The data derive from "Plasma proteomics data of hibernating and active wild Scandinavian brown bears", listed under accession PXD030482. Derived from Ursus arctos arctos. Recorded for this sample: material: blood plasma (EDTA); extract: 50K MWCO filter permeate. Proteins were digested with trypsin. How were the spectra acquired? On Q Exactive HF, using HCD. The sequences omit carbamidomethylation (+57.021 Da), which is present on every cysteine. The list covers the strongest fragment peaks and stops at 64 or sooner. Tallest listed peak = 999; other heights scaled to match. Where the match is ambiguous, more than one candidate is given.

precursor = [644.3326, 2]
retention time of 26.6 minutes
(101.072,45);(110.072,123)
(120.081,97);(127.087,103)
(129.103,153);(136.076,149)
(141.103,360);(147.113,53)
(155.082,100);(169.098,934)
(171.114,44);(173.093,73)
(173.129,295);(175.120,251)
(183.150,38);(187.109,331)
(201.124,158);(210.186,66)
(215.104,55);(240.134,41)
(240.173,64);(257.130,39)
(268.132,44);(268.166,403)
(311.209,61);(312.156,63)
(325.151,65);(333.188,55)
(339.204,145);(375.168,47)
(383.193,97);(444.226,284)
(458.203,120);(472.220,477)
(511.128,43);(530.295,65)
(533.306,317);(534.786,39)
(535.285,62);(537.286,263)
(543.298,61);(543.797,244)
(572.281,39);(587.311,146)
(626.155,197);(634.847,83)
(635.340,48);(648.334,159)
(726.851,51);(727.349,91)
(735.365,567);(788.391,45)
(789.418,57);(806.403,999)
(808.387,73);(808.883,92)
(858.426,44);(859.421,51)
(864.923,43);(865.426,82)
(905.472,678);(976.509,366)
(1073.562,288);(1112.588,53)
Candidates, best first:
1) DVPAVASDSITGR (near certain)
Modifications: none; Explained intensity: 64%; Bond coverage: 9 of 12; Observed mass: 1286.651 Da
Peak annotations:
(101.072,45) [unknown];(110.072,123) [unknown]
(120.081,97) [unknown];(127.087,103) [unknown]
(129.103,153) [unknown];(136.076,149) [unknown]
(141.103,360) [int PA-CO];(147.113,53) [unknown]
(155.082,100) [unknown];(169.098,934) [int PA]
(171.114,44) [int AV];(173.093,73) [unknown]
(173.129,295) [int SI-CO];(175.120,251) [y1+]
(183.150,38) [unknown];(187.109,331) [a2+]
(201.124,158) [int SI];(210.186,66) [unknown]
(215.104,55) [b2+];(240.134,41) [unknown]
(240.173,64) [unknown];(257.130,39) [unknown]
(268.132,44) [unknown];(268.166,403) [int VPA]
(311.209,61) [unknown];(312.156,63) [b3+]
(325.151,65) [unknown];(333.188,55) [y3+]
(339.204,145) [int PAVA];(375.168,47) [unknown]
(383.193,97) [b4+];(444.226,284) [unknown]
(458.203,120) [unknown];(472.220,477) [unknown]
(511.128,43) [unknown];(530.295,65) [unknown]
(533.306,317) [y5+];(534.786,39) [unknown]
(535.285,62) [b6-H2O+];(537.286,263) [y11++]
(543.298,61) [unknown];(543.797,244) [unknown]
(572.281,39) [unknown];(587.311,146) [unknown]
(626.155,197) [unknown];(634.847,83) [unknown]
(635.340,48) [unknown];(648.334,159) [y6+]
(726.851,51) [unknown];(727.349,91) [unknown]
(735.365,567) [y7+];(788.391,45) [y8-H2O+]
(789.418,57) [unknown];(806.403,999) [y8+]
(808.387,73) [unknown];(808.883,92) [unknown]
(858.426,44) [unknown];(859.421,51) [unknown]
(864.923,43) [unknown];(865.426,82) [unknown]
(905.472,678) [y9+];(976.509,366) [y10+]
(1073.562,288) [y11+];(1112.588,53) [unknown]